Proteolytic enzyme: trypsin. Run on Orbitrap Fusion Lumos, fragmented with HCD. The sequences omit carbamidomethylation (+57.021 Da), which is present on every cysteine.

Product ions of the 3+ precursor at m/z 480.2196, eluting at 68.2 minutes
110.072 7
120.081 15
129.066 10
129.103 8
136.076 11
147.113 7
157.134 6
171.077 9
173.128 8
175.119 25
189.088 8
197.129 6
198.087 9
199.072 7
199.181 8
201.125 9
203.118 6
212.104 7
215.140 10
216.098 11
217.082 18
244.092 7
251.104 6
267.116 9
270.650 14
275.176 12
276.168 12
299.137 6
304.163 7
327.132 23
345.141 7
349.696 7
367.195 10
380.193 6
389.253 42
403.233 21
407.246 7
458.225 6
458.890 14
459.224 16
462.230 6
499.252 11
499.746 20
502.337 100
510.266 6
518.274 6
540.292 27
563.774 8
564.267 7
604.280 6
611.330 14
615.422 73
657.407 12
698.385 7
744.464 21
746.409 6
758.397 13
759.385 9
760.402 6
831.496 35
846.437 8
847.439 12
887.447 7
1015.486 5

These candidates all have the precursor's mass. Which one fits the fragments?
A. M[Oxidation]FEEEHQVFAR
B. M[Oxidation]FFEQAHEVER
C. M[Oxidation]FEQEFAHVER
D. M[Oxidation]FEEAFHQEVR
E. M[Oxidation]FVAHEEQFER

Pick C, M[Oxidation]FEQEFAHVER. b and y ions matched in the spectrum: 2 for A, 3 for B, 8 for C, 3 for D and 2 for E.

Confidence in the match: 99%
Assignments:
110.07: imm H
120.08: imm F
175.12: y(1)
267.12: a(2)
270.65: y(4)^2
304.16: y(2)
403.23: y(3)
458.89: p-64^3
459.22: p-64^3 iso1
499.25: y(8)-18^2
499.75: y(8)-17^2
540.29: y(4)
563.77: y(9)-18^2
564.27: y(9)-17^2
611.33: y(5)
758.40: y(6)
887.45: y(7)
Looks chimeric with: GASEIILTR, 2+, precursor 480.28. Ions: b(2) 129.07, b(3) 216.10, y(2) 276.17, b(4) 345.14, y(3) 389.25, b(5) 458.23, y(4) 502.34, y(5) 615.42, y(6) 744.46, y(7) 831.50